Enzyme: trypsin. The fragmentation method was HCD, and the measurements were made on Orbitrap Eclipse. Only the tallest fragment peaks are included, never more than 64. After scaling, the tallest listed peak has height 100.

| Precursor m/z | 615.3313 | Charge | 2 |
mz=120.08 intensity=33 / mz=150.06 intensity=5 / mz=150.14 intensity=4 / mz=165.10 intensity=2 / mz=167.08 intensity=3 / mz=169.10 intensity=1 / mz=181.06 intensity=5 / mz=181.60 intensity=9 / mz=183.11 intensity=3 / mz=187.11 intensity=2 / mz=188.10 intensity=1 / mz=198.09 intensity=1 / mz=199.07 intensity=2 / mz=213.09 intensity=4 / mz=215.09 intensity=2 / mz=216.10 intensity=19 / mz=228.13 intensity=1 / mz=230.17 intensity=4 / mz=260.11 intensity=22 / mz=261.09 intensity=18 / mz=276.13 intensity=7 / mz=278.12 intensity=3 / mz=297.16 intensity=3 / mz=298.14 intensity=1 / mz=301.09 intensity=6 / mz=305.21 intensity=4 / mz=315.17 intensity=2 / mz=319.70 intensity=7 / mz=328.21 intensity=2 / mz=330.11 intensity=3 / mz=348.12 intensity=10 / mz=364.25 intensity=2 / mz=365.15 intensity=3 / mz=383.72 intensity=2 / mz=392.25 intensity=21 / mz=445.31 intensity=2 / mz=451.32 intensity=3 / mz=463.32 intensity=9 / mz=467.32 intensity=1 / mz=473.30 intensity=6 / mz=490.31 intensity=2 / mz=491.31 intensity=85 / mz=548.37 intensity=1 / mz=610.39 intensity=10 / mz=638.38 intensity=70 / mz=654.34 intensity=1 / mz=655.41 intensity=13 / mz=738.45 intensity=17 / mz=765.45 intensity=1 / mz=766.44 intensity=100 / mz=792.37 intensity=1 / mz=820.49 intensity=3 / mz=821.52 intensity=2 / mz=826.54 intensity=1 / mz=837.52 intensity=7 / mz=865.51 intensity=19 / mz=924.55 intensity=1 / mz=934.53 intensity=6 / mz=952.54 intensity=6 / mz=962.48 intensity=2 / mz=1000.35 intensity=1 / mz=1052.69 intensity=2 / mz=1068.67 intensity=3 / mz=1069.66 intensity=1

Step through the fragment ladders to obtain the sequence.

Since the precursor at m/z 615.3313 has charge 2+, its neutral mass is 1228.648 Da.

For the y series, read from the C-terminus and start from water plus a proton (19.018):
y1 150.06: +131.04 = M
y2 278.12: +128.06 = Q
y3 365.15: +87.03 = S
From the last y ion up to MH+: 864.51 = an unresolved gap

Reading the b ions from the N-terminus, with a proton (1.007) as the start:
b1 392.25: +391.24 = S with the terminal +304.21
b2 491.31: +99.06 = V
b3 638.38: +147.07 = F
b4 766.44: +128.06 = Q
b5 865.51: +99.07 = V
b6 952.54: +87.03 = S
What is left from the last b ion to MH+ less water: 259.10 = a gap consistent with C(+57.02) + V, or M + Q

Peptide match (tmtpro)-SVFQVSQM; calc. mass 1228.645 Da.

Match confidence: 0.99
Identified fragments: 150.06 -> y_1, 278.12 -> y_2, 365.15 -> y_3, 392.25 -> b_1, 491.31 -> b_2, 638.38 -> b_3, 766.44 -> b_4, 865.51 -> b_5, 952.54 -> b_6, 260.11 -> y_2-H2O, 261.09 -> y_2-NH3, 348.12 -> y_3-NH3, 473.30 -> b_2-H2O, 934.53 -> b_6-H2O, 364.25 -> a_1, 463.32 -> a_2, 610.39 -> a_3, 738.45 -> a_4, 837.52 -> a_5, 924.55 -> a_6, 169.10 -> VS-H2O internal, 187.11 -> VS internal, 188.10 -> SQ-CO internal, 198.09 -> SQ-H2O internal, 216.10 -> SQ internal, 228.13 -> QV internal, 276.13 -> FQ internal, 297.16 -> QVS-H2O internal, 315.17 -> QVS internal, 120.08 -> F immonium, 305.21 -> tag ion